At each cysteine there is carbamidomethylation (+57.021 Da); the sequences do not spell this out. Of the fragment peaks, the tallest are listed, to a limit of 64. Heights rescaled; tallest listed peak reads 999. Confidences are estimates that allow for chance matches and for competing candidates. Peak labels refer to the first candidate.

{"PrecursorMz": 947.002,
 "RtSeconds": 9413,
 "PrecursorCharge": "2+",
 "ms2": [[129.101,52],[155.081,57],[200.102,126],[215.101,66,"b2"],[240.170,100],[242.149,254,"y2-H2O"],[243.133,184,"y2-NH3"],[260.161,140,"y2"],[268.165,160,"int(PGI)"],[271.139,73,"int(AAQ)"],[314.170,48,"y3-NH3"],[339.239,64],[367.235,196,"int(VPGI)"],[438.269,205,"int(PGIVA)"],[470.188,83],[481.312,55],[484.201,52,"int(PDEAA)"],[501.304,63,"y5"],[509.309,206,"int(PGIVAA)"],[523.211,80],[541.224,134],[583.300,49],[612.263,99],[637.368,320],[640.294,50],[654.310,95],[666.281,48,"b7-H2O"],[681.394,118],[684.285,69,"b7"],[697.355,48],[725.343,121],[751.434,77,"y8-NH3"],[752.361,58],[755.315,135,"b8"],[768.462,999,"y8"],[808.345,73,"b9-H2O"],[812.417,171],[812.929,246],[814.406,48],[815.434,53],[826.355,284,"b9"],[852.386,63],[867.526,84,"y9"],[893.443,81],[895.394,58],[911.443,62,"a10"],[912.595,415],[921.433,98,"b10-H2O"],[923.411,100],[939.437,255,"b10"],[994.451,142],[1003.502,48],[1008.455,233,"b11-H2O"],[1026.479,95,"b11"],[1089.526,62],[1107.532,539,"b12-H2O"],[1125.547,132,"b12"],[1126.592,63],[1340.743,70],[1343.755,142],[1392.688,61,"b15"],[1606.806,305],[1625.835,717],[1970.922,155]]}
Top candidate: DVAGPDEAALSVPGIVAAQL
Estimated confidence: 90%
Runners-up: none found
Mods: none; Backbone bonds with an ion: 9 of 19; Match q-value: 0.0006; Peptide ends: one end was not made by the enzyme; Order not fixed by the main ion series: D1-V2, A3-E7, P13-I15, V16-A18, Q19-L20

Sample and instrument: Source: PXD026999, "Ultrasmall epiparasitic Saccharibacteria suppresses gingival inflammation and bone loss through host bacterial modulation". The analysed material came from Schaalia odontolytica. The study asks how association with the ultrasmall epibiont Saccharibacteria (TM7) changes its host bacterium Schaalia odontolytica XH001 and its ability to induce periodontal inflammation. Cell wall proteomes of XH001 cultures with and without the TM7 epibiont (5 biological replicates each) were compared by nanoLC-MS/MS. Cells grown 24 h in BHI; SDS boiling, freeze-thaw and washes to purify cell walls; mutanolysin release of cell wall proteins; FASP trypsin digestion; C18 cleanup; nanoLC-MS/MS on Orbitrap Fusion. The sample: material: cell wall; medium: brain heart infusion (BHI) broth; time: 24 h growth; extract: mutanolysin-released cell wall proteins. Proteins were subjected to digestion with trypsin. Acquired on Orbitrap Fusion.